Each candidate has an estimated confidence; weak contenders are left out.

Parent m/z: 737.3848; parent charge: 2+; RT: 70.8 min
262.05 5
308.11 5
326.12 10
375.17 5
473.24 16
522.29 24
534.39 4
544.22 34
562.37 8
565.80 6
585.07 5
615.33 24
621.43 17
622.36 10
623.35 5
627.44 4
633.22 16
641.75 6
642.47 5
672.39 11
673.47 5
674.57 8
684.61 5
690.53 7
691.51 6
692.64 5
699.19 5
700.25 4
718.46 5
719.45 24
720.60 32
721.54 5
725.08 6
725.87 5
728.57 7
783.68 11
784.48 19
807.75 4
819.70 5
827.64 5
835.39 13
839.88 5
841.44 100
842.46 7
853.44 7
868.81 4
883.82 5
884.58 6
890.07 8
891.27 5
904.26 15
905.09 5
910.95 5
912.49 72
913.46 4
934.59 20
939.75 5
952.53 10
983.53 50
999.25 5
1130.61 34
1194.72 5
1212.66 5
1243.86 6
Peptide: ETIFAAGYVFLDK
Reliability: 99%
Next best: none in contention
Modifications: none
Formula: C71H104N14O20
Precursor mass error: -0.1 ppm
Intensity explained: 68%
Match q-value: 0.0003
Measured neutral mass: 1472.755 Da
Order not shown by the fragments: E1-I3, D12-K13
Fragment assignments: {"841.44": "y7", "912.49": "y8", "983.53": "y9", "1130.61": "y10", "544.22": "b5-H2O", "522.29": "y4", "615.33": "b6-H2O", "934.59": "b9-H2O", "784.48": "y6", "621.43": "y5", "633.22": "b6", "473.24": "b4-H2O", "835.39": "b8-H2O", "672.39": "b7-H2O", "952.53": "b9", "326.12": "b3-H2O", "562.37": "b5", "728.57": "prec-H2O++", "853.44": "b8", "842.46": "y7 M+1", "565.80": "y10++", "1194.72": "b11-H2O", "375.17": "y3", "1212.66": "b11", "262.05": "y2", "673.47": "b7-H2O M+1", "913.46": "y8 M+1", "534.39": "a5"}

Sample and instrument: Sample conditions: run type: fraction series; organism: Methanosaeta and Candidatus Velamenicoccus archaeovorus (enrichment culture); material: cells; medium: methanogenic medium with limonene as carbon source; fraction: gel slice 10. Proteolysis was carried out with trypsin. The spectra come from LTQ Orbitrap Velos, and fragmentation was by CID. Low-resolution MS/MS; allow 0.5 m/z on fragment masses.